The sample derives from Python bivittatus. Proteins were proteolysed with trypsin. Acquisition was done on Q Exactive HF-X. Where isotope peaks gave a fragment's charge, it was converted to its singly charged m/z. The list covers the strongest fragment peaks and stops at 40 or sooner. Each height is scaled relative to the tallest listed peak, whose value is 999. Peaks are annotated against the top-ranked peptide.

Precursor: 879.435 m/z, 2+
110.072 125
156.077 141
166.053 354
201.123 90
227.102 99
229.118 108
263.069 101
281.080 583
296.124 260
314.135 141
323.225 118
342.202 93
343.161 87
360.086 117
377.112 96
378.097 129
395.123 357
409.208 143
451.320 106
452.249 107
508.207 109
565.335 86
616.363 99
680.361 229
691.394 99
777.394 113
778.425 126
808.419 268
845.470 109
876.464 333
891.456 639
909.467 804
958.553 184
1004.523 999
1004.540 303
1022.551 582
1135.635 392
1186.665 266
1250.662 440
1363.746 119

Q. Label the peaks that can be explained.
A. [(166.05, "y1"), (281.08, "y2"), (395.12, "y3"), (508.21, "y4"), (452.25, "b1"), (565.34, "b2"), (680.36, "b3"), (808.42, "b4"), (909.47, "b5"), (1022.55, "b6"), (1135.64, "b7"), (1250.66, "b8"), (1363.75, "b9"), (263.07, "y2-H2O"), (377.11, "y3-H2O"), (378.10, "y3-NH3"), (616.36, "b3-CH4SO"), (845.47, "b5-CH4SO"), (891.46, "b5-H2O"), (958.55, "b6-CH4SO"), (1004.54, "b6-H2O"), (1186.67, "b8-CH4SO"), (201.12, "int LD-CO"), (229.12, "int LD"), (342.20, "int LLD"), (343.16, "int DLN")]

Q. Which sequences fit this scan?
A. [+304.2071]-M[+15.9949]LDQTLLDLNDM[+15.9949] (almost certain)

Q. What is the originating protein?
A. Tropomyosin alpha-3 chain isoform X3 (TPM3, A0A9F2KWX0), residues 273 to 284.